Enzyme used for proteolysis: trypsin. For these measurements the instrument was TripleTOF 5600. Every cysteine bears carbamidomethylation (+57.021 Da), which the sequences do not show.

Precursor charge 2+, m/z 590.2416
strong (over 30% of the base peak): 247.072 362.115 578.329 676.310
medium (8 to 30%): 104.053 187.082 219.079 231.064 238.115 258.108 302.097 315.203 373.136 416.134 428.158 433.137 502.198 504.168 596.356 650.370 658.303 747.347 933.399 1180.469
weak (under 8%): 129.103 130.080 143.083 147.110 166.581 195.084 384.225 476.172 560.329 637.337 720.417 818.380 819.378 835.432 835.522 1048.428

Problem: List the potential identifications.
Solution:
1) MDDAAPPS[Phospho]PAK	very high

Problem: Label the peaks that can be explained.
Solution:
m/z 315.203: y(3)
m/z 676.310: y(6)
m/z 747.347: y(7)
m/z 818.380: y(8)
m/z 933.399: y(9)
m/z 1048.428: y(10)
m/z 247.072: b(2)
m/z 433.137: b(4)
m/z 504.168: b(5)
m/z 129.103: y(1)-H2O
m/z 384.225: y(4)-H3PO4
m/z 578.329: y(6)-H3PO4
m/z 658.303: y(6)-H2O
m/z 720.417: y(8)-H3PO4
m/z 835.432: y(9)-H3PO4
m/z 219.079: a(2)
m/z 258.108: internal-DAA
m/z 302.097: internal-DDA
m/z 373.136: internal-DDAA
m/z 104.053: imm. M

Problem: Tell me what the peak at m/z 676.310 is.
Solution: At m/z 676.310 the ion is y(6), which denotes the last 6 residues (PPSPAK), charge 1+.

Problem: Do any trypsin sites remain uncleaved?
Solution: Zero.

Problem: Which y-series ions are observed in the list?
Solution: y3, y6, y7, y8, y9 and y10.

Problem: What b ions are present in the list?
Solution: b2, b4 and b5.